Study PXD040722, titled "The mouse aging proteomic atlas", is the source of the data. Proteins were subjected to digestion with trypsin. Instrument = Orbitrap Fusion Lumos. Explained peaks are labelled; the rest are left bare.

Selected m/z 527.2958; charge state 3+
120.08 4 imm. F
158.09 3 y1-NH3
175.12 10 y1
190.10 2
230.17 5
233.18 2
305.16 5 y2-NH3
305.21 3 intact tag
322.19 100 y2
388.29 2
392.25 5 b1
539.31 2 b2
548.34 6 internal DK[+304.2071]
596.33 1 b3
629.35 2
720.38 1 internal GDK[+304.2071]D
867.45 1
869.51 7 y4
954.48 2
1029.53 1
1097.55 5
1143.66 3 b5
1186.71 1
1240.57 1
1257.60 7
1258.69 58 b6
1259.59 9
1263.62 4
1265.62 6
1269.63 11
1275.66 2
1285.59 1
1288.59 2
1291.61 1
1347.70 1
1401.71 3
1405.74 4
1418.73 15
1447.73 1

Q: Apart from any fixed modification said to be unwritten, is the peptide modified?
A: Yes. To be listed: a TMTpro tag on the N-terminus and a TMTpro tag on K5.

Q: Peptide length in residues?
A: It contains 8 residues.

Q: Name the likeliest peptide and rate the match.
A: [+304.2071]-SFGDK[+304.2071]DFR
Conf.: high, 99%